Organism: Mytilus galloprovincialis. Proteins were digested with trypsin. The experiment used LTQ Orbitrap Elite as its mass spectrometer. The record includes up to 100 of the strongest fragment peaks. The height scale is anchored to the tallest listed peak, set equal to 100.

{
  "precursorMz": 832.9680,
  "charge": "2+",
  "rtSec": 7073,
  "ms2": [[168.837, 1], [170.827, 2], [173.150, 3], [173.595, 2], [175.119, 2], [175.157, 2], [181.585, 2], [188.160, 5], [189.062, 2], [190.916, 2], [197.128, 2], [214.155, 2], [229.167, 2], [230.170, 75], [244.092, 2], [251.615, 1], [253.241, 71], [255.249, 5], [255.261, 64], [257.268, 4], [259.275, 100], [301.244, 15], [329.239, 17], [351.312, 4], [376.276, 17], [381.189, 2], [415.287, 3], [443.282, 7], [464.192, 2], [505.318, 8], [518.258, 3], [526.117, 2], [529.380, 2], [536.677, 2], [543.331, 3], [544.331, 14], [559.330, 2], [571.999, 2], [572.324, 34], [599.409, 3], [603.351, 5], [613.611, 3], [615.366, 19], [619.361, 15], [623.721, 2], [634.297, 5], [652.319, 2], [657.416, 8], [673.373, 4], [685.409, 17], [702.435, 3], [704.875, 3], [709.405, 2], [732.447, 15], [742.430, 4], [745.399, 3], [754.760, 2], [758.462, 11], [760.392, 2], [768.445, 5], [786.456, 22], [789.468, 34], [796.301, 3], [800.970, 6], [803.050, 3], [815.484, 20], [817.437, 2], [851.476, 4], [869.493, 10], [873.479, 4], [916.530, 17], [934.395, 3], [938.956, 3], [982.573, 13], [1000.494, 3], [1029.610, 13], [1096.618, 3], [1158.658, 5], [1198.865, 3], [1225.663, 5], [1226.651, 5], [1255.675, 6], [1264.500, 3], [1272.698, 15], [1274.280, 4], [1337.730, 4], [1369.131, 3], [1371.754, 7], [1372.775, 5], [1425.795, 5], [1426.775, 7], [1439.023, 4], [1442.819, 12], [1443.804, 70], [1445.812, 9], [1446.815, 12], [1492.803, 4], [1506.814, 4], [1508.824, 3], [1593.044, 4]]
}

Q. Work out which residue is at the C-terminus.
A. K, that is, lysine.

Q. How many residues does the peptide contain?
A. Residues: 10.

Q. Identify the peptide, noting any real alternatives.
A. (tmt)-VNELTM(ox)LNEK(tmt) [confident, 99%]

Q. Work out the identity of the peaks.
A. whole tag at 230.17 | a1 at 301.24 | b1 at 329.24 | y1 at 376.28 | a2 at 415.29 | b2 at 443.28 | y2 at 505.32 | a3 at 544.33 | b3 at 572.32 | y3 at 619.36 | a4 at 657.42 | b4 at 685.41 | y4 at 732.45 | a5 at 758.46 | b5-H2O at 768.45 | b5 at 786.46 | p-CH4SO^2 at 800.97 | y5-CH4SO at 815.48 | b6-CH4SO at 869.49 | y6-CH4SO at 916.53 | b7-CH4SO at 982.57 | y7-CH4SO at 1029.61 | b8-CH4SO at 1096.62 | y8-CH4SO at 1158.66 | b9-CH4SO at 1225.66 | y9-CH4SO at 1272.70

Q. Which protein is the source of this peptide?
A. Rootletin (MGAL_10B030738, A0A8B6DTX0), residues 434 to 443.